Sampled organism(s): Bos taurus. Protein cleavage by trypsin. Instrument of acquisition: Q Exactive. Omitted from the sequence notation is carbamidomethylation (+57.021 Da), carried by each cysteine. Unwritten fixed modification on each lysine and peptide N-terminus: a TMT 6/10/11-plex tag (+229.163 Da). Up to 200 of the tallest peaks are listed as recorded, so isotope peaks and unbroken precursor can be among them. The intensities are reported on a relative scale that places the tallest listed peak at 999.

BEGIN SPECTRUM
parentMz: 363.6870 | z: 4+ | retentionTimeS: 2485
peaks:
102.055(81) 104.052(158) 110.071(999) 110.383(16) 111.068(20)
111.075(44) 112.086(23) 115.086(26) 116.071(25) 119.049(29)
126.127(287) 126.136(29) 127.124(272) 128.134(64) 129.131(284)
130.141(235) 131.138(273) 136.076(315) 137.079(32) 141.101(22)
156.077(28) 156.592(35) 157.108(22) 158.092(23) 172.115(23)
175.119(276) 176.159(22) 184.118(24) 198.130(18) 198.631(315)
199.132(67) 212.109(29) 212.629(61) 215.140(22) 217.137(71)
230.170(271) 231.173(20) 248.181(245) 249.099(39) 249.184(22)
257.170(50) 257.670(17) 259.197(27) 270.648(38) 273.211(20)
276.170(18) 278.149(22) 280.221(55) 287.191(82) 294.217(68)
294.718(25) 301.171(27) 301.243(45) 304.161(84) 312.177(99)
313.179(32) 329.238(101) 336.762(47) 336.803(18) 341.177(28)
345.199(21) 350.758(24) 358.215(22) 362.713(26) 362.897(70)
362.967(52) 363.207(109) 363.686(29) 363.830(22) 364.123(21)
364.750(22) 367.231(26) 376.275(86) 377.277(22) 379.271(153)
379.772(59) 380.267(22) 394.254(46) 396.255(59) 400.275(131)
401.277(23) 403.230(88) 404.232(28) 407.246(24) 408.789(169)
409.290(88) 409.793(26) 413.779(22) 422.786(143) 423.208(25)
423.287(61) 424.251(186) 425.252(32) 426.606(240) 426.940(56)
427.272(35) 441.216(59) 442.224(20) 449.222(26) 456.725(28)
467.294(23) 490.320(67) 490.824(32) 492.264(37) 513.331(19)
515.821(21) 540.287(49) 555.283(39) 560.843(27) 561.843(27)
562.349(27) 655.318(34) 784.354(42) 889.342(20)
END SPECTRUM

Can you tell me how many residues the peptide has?
10 residues long.

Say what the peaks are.
* 175.119 = y1+ +R
* 304.161 = y2+ +E
* 403.230 = y3+ +V
* 540.287 = y4+ +H
* 270.648 = y4++
* 655.318 = y5+ +N[Deamidated]
* 784.354 = y6+ +E
* 449.222 = y7++ +L
* 287.191 = b1+ +G
* 424.251 = b2+ +H
* 212.629 = b2++
* 278.149 = b3++ +M
* 456.725 = b6++ +LEN[Deamidated]
* 157.108 = y1-H2O+
* 158.092 = y1-NH3+
* 259.197 = a1+
* 396.255 = a2+
* 363.686 = precursor++++
* 102.055 = Imm-E
* 104.052 = Imm-M
* 110.071 = Imm-H
* 112.086 = Imm-R-NH3
* 230.170 = tag ion
* 126.127 = tag reporter
* 126.136 = tag reporter
* 127.124 = tag reporter
* 128.134 = tag reporter
* 129.131 = tag reporter
* 130.141 = tag reporter
* 131.138 = tag reporter
* 111.075 = Imm-H iso1
* 231.173 = tag ion iso1
* 404.232 = y3+ iso1
* 425.252 = b2+ iso1

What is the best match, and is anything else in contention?
GHMLEN[Deamidated]HVER - 99%

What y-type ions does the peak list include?
y1, y2, y3, y4, y5, y6 and y7.

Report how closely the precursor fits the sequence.
The calculated m/z equals 363.6870; accordingly, the error equals -0.1 ppm.